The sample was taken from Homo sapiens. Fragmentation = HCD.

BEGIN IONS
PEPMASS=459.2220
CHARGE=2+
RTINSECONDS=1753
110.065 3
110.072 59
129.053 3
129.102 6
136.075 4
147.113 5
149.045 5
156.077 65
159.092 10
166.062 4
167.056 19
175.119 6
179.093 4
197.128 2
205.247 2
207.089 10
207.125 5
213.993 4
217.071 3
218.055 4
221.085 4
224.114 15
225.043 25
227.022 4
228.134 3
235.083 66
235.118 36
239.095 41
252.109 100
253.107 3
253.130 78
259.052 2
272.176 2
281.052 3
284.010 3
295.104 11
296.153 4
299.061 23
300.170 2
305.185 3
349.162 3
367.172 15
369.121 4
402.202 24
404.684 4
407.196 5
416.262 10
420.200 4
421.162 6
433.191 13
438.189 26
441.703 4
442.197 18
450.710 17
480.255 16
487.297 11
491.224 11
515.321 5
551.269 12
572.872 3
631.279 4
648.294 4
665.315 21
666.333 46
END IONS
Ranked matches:
1. NHWINPH - high, 99%
Modified residues: none | Chemical formula: C42H56N14O10 | Calculated mass: 916.4304 Da | Precursor mass error: -1.0 ppm | Explained intensity: 67% | Bond coverage: 6 of 6 | Protein match: Protein BTG3 (BTG3, Q14201) | Protein positions: 241-247 | Taxon: Homo sapiens
Fragment ions: Imm-H at 110.072; y1+ at 156.077; Imm-W at 159.092; a2+ at 224.114; internal IN at 228.134; b2-NH3+ at 235.083; y2-H2O+ at 235.118; b2+ at 252.109; y2+ at 253.130; internal WI-CO at 272.176; internal WI at 300.170; y3-H2O+ at 349.162; y3+ at 367.172; y6++ at 402.202; b3-NH3+ at 421.162; b3+ at 438.189; parent-NH3++ at 450.710; y4+ at 480.255; b4+ at 551.269; b5-NH3+ at 648.294; b5+ at 665.315; y5+ at 666.333